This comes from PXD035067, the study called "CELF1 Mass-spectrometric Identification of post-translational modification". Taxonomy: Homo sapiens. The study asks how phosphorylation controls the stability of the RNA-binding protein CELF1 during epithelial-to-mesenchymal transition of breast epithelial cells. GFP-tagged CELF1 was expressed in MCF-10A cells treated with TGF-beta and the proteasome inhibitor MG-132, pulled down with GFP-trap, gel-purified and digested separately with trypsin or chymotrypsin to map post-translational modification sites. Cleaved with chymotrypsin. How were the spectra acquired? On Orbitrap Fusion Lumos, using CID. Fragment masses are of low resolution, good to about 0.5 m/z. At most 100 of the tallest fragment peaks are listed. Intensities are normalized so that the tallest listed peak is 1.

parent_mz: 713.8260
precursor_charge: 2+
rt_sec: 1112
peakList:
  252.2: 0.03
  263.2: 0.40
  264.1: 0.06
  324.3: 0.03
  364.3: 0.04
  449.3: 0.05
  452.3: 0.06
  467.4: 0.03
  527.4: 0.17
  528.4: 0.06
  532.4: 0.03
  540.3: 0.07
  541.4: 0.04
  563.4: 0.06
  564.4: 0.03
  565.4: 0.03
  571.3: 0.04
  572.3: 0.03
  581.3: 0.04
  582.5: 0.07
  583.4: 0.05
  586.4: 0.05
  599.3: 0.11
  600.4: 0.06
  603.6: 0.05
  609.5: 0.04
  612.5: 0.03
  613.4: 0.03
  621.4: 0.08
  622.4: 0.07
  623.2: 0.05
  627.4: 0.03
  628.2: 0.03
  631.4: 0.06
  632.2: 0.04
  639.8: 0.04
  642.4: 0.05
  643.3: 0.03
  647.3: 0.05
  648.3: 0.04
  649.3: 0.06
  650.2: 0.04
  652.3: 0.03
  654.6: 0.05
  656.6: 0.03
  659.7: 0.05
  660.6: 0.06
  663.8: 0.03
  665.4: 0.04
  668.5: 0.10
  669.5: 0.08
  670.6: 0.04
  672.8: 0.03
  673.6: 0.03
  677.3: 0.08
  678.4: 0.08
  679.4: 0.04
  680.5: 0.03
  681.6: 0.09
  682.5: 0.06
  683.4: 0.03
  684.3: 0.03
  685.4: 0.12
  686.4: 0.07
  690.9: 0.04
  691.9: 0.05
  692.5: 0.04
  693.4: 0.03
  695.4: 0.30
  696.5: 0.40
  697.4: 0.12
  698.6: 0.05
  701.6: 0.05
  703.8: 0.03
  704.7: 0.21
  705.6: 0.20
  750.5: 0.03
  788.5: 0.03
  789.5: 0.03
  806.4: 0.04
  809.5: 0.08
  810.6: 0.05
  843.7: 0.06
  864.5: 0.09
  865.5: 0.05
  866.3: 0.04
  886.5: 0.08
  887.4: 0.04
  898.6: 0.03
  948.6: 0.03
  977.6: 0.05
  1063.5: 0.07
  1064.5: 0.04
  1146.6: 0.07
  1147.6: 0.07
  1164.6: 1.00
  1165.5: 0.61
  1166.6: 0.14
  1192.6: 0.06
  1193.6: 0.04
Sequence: SM(ox)SQLNEKETPF, very strong, 99%
Mods: oxidation on M2
Monoisotopic mass: 1425.6446 Da
Precursor error: -5.0 ppm
Intensity explained: 39%
Bond coverage: 7 of 11
Source protein: ATP-dependent RNA helicase A (DHX9, Q08211)
Organism: Homo sapiens
Observed mass: 1425.637 Da
Peak identities: [(263.2, "y2"), (364.3, "y3"), (563.4, "b5"), (621.4, "y5"), (677.3, "b6"), (704.7, "prec-H2O(2+)"), (750.5, "y6"), (806.4, "b7"), (864.5, "y7"), (865.5, "y7+i"), (977.6, "y8"), (1063.5, "b9"), (1064.5, "b9+i"), (1146.6, "b10-H2O"), (1147.6, "b10-NH3"), (1164.6, "b10"), (1165.5, "b10+i"), (1192.6, "y10"), (1193.6, "y10+i")]